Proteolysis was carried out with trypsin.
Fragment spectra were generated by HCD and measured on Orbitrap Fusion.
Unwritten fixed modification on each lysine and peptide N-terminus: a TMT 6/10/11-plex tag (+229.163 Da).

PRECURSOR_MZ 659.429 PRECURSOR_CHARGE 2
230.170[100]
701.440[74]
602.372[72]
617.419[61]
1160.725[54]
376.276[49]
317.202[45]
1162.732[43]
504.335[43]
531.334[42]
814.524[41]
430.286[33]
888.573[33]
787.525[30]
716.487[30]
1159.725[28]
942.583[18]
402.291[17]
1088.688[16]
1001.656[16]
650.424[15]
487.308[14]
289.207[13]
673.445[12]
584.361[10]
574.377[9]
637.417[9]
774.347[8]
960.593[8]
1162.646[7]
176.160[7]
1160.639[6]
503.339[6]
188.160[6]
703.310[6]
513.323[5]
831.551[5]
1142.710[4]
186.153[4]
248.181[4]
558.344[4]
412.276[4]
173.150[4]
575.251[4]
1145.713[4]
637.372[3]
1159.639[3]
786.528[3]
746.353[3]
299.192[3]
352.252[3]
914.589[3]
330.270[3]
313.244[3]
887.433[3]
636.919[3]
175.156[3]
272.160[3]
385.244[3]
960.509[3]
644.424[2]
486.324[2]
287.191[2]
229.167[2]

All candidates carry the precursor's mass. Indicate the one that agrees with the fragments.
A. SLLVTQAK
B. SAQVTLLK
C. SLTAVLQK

SLTAVLQK (C). Matched b and y ions stand at 6 for A, 5 for B and 14 for C.

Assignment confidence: 99%
Assigned peaks: cleaved tag at 230.170, int(TAV) at 272.160, a1 at 289.207, b1 at 317.202, y1 at 376.276, int(LTAV) at 385.244, a2 at 402.291, b2-H2O at 412.276, b2 at 430.286, y2-H2O at 486.324, y2-NH3 at 487.308, a3 at 503.339, y2 at 504.335, b3-H2O at 513.323, b3 at 531.334, a4 at 574.377, b4-H2O at 584.361, b4 at 602.372, y3 at 617.419, precursor-H2O^2 at 650.424, a5 at 673.445, b5 at 701.440, y4 at 716.487, a6 at 786.528, y5 at 787.525, b6 at 814.524, y6 at 888.573, a7 at 914.589, b7 at 942.583, y7 at 1001.656